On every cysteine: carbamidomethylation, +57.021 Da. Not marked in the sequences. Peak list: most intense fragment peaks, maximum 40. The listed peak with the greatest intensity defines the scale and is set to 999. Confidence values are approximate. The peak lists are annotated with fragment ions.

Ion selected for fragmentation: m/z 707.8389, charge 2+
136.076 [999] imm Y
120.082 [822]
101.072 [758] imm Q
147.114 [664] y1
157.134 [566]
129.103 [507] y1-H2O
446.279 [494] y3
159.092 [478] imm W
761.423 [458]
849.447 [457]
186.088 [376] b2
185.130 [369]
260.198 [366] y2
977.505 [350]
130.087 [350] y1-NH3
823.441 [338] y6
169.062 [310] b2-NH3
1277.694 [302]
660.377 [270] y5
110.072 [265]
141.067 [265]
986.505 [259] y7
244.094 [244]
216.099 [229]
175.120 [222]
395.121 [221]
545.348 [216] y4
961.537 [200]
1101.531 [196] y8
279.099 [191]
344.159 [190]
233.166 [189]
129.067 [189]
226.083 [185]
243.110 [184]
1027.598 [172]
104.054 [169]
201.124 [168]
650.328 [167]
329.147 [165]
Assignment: ANQDYYDVWLK
Certainty: near certain, 99%
Close rivals: none found
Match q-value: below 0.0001
Measured neutral mass: 1413.663 Da
Order taken from the database: A1-N2

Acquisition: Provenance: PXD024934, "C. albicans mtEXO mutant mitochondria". Sample organism: Candida albicans. Sample conditions: material: isolated mitochondria; extract: FASP trypsin digest. The sample was digested using trypsin. The spectra come from LTQ Orbitrap Elite, and fragmentation was by HCD.